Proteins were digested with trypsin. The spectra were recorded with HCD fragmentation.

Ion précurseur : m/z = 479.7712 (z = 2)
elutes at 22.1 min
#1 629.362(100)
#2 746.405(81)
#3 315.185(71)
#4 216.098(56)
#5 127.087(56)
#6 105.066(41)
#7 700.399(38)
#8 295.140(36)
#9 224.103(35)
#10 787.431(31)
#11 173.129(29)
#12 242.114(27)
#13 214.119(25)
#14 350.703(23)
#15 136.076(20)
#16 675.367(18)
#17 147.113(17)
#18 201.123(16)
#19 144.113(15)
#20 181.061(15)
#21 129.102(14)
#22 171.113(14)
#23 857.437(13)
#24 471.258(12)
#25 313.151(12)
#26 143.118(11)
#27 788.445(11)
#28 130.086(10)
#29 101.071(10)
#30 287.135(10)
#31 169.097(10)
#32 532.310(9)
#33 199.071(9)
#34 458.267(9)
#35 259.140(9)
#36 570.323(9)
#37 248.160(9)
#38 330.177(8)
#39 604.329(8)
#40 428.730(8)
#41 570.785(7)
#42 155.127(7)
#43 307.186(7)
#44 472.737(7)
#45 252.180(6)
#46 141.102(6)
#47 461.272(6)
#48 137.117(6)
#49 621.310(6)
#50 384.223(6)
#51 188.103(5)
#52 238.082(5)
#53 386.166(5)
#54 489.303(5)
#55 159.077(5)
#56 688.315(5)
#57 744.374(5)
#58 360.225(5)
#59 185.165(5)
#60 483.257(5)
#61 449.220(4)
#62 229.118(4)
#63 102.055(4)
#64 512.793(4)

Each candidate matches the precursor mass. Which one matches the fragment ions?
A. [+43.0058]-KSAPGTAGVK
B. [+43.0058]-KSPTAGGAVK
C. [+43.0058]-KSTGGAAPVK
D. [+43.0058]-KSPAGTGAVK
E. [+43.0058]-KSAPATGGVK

[+43.0058]-KSAPATGGVK, candidate E. Looking at matched b and y ions, we get 9 for A, 5 for B, 5 for C, 6 for D and 11 for E.

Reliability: firm
Peak annotations:
m/z 129.102: y1-H2O
m/z 130.086: y1-NH3
m/z 144.113: a1
m/z 147.113: y1
m/z 214.119: int(GGV)
m/z 216.098: int(TGG)
m/z 242.114: b2-NH3
m/z 259.140: b2
m/z 287.135: int(ATGG)
m/z 313.151: b3-NH3
m/z 315.185: y7^2+
m/z 330.177: b3
m/z 350.703: y8^2+
m/z 360.225: y4
m/z 461.272: y5
m/z 471.258: precursor-NH3^2+
m/z 483.257: int(PATGGV)
m/z 532.310: y6
m/z 629.362: y7
m/z 700.399: y8
m/z 787.431: y9